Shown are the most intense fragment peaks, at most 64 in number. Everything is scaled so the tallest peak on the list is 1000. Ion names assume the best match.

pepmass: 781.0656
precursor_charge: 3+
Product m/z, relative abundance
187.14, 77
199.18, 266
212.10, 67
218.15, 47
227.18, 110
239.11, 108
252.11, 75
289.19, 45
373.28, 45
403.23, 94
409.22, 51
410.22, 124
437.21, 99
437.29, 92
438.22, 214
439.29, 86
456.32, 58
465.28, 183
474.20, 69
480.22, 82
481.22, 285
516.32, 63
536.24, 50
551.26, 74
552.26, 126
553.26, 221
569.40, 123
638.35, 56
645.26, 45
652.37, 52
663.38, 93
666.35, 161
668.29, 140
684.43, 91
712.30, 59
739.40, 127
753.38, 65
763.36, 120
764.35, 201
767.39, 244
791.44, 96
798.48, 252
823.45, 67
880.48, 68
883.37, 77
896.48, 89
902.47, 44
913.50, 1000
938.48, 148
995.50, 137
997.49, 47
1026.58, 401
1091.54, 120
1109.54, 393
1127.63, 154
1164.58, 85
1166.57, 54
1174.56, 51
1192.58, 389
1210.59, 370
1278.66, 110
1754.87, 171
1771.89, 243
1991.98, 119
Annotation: nothing assigned
Top hit: no peptide assigned

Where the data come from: Species of origin: Flavobacterium johnsoniae. Experimental condition: strain: CJ1827 (streptomycin-resistant derivative of ATCC 17061); material: cell lysate; medium: Casitone Yeast Extract (CYE); extract: anti-GFP co-immunoprecipitation after DSSO cross-linking. Proteolysis: trypsin. The mass spectrometer was Q Exactive Plus. Peaks come from MaxQuant's processed lists, in which most multiply charged fragments are given as 1+.